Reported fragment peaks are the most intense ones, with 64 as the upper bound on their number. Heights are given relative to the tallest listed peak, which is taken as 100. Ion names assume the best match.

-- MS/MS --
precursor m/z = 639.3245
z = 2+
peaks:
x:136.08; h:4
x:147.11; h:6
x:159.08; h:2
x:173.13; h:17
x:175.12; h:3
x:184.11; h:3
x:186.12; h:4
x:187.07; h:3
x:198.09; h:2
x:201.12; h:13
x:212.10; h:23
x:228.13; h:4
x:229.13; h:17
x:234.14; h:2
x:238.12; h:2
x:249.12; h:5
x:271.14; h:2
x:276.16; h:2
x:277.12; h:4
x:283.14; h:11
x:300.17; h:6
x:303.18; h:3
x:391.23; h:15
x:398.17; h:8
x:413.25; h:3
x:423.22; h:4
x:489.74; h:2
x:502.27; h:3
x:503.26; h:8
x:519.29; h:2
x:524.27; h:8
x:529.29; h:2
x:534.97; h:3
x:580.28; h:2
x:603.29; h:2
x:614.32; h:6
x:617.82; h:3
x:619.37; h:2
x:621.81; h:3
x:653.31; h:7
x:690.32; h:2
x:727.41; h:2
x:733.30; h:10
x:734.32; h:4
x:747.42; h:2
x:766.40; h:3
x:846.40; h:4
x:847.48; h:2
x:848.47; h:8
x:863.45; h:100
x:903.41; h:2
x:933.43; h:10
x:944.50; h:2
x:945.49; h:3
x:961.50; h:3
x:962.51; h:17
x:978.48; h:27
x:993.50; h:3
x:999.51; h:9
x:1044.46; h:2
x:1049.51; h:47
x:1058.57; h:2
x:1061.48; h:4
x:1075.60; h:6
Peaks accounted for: y1 = 147.11, y2 = 276.16, y3 = 423.22, y4 = 524.27, y5 = 653.31, y6 = 766.40, y7 = 863.45, y8 = 978.48, y8²⁺ = 489.74, y9 = 1049.51, b2 = 229.13, b3 = 300.17, b2-NH3 = 212.10, b3-NH3 = 283.14, b4-NH3 = 398.17, int. AD-CO = 159.08, int. AD = 187.07, int. TF = 249.12, int. FE = 277.12
Proposed peptides: {"GK[+43.0058]ADPLETFEK": 0.90}
Calculated monoisotopic mass: 1276.6299 Da
Precursor error: +3.5 ppm
Explained intensity: 57%
Bonds covered: 9 of 10
Protein match: Small ribosomal subunit protein uS7 (rpsG, Q9HWD1)
Location: 54-64
Stretches of unproven order: G1-K2

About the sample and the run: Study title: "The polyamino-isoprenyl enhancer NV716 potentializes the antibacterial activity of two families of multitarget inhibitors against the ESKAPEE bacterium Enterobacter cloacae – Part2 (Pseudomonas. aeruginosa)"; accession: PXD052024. The sample originates from Pseudomonas aeruginosa BWHPSA046. Sample details: strain: PAO1; material: total cell lysate; extract: streptavidin enrichment of desthiobiotin-clicked proteins. Digest: trypsin. Instrument used: Q Exactive Plus. Fragment peaks have been charge-reduced to 1+ wherever their charge could be determined.